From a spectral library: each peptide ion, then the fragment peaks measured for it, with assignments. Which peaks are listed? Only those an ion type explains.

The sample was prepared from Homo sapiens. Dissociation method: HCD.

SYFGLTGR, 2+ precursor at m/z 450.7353
<peaks>
120.082 -> 21 (imm F),
136.076 -> 16 (imm Y),
158.093 -> 3 (y1-NH3+),
175.120 -> 5 (y1+),
177.103 -> 1 (internal FG-CO),
205.098 -> 4 (internal FG),
215.115 -> 2 (y2-NH3+),
223.109 -> 100 (a2+),
232.141 -> 3 (y2+),
251.104 -> 15 (b2+),
272.163 -> 2 (internal GLT),
316.163 -> 5 (y3-NH3+),
318.182 -> 1 (internal FGL),
333.190 -> 10 (y3+),
446.275 -> 9 (y4+),
485.287 -> 1 (y5-H2O+),
486.266 -> 1 (y5-NH3+),
503.296 -> 54 (y5+),
633.341 -> 3 (y6-NH3+),
650.365 -> 80 (y6+)
</peaks>
ID confidence: confident

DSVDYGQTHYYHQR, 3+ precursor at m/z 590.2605
<peaks>
110.072 -> 17 (imm H),
136.076 -> 41 (imm Y),
157.108 -> 6 (y1-H2O+),
175.071 -> 96 (a2+),
175.119 -> 65 (y1+),
185.058 -> 8 (b2-H2O+),
203.067 -> 50 (b2+),
215.103 -> 7 (internal VD),
239.113 -> 14 (internal TH),
251.103 -> 64 (internal DY-CO),
279.099 -> 13 (internal DY),
284.125 -> 64 (b3-H2O+),
303.178 -> 47 (y2+),
402.175 -> 8 (internal THY),
440.238 -> 49 (y3+),
452.216 -> 14 (y6++),
586.277 -> 13 (y4-NH3+),
603.300 -> 100 (y4+),
766.365 -> 88 (y5+),
903.418 -> 60 (y6+),
1004.478 -> 55 (y7+)
</peaks>
ID confidence: confident

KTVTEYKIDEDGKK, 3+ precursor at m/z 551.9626
<peaks>
129.103 -> 100 (y1-H2O+),
130.087 -> 11 (y1-NH3+),
136.076 -> 8 (imm Y),
147.113 -> 18 (y1+),
173.129 -> 18 (internal TV-CO),
186.124 -> 7 (internal GK),
201.124 -> 9 (internal TV),
213.125 -> 3 (b2-NH3+),
230.151 -> 3 (b2+),
231.098 -> 5 (internal TE),
292.166 -> 9 (internal YK),
332.230 -> 15 (y3+),
394.164 -> 3 (internal TEY),
402.711 -> 3 (y7++),
447.258 -> 3 (y4+),
482.282 -> 6 (b8++),
539.792 -> 6 (b9++),
542.282 -> 3 (b5-NH3+),
545.958 -> 13 (p-H2O+++),
546.289 -> 57 (p-NH3+++),
548.286 -> 17 (y9++),
559.310 -> 8 (b5+),
576.301 -> 12 (y5+),
654.331 -> 4 (y11-H2O++),
661.831 -> 5 (b11++),
663.333 -> 25 (y11++),
691.326 -> 34 (y6+),
703.866 -> 4 (y12-H2O++),
704.363 -> 11 (b6-H2O+),
712.867 -> 20 (y12++),
713.367 -> 22 (y12++ isotope),
722.370 -> 10 (b6+),
745.385 -> 5 (b13-H2O++),
754.387 -> 14 (b13++),
754.888 -> 19 (y13-NH3++),
763.392 -> 54 (y13++),
804.410 -> 34 (y7+),
850.468 -> 10 (b7+),
932.506 -> 12 (y8+),
1325.666 -> 6 (y11+)
</peaks>
ID confidence: confident

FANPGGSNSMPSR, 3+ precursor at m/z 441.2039
<peaks>
120.081 -> 28 (imm F),
155.082 -> 3 (internal PG),
157.097 -> 2 (internal PS-CO),
158.093 -> 3 (y1-NH3+),
167.082 -> 2 (internal PS-H2O),
175.119 -> 26 (y1+),
180.106 -> 4 (y3++),
184.072 -> 2 (internal SN-H2O),
184.107 -> 2 (internal NP-CO),
185.092 -> 2 (internal PS),
186.087 -> 2 (internal AN),
191.118 -> 17 (a2+),
202.082 -> 3 (internal SN),
212.103 -> 5 (internal NP),
219.113 -> 13 (b2+),
245.124 -> 2 (y2-NH3+),
262.151 -> 7 (y2+),
299.135 -> 3 (internal PGGS),
333.156 -> 7 (b3+),
341.194 -> 9 (y3-H2O+),
342.176 -> 7 (y3-NH3+),
359.204 -> 100 (y3+),
413.180 -> 5 (b4-NH3+),
430.210 -> 2 (b4+),
470.203 -> 2 (b5-NH3+),
490.245 -> 14 (y4+),
500.210 -> 8 (internal PGGSNS),
527.226 -> 4 (b6-NH3+),
544.252 -> 2 (b6+),
559.266 -> 2 (y5-H2O+),
577.277 -> 12 (y5+),
614.256 -> 4 (b7-NH3+),
673.308 -> 2 (y6-H2O+),
674.300 -> 2 (y6-NH3+),
691.320 -> 3 (y6+),
815.333 -> 2 (b9-NH3+),
817.359 -> 2 (y8-H2O+),
818.353 -> 2 (y8-NH3+),
832.359 -> 3 (b9+),
835.376 -> 2 (y8+),
874.385 -> 3 (y9-H2O+),
875.371 -> 3 (y9-NH3+),
892.392 -> 3 (y9+)
</peaks>
ID confidence: confident